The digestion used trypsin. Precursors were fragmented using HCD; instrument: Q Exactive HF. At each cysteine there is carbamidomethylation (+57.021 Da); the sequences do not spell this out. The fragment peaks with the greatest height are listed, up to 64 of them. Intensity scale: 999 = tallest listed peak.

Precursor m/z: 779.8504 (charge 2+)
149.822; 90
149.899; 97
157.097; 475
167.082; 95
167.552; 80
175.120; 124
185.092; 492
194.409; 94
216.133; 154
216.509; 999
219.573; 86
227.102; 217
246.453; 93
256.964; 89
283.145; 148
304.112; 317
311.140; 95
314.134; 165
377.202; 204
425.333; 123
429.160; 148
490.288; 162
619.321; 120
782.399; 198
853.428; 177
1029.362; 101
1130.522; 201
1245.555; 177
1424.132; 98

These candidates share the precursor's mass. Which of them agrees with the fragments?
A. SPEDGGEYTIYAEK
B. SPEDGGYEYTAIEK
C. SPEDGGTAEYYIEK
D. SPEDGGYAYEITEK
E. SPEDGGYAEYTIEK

D

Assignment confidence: almost certain, 99%
Ions assigned:
| m/z | ion |
|---|---|
| 185.092 | b2 |
| 157.097 | a2 |
| 227.102 | internal-PE |
| 377.202 | y3 |
| 1130.522 | y10 |
| 782.399 | y6 |
| 853.428 | y7 |
| 1245.555 | y11 |
| 314.134 | b3 |
| 490.288 | y4 |
| 429.160 | b4 |
| 619.321 | y5 |
| 167.082 | b2-H2O |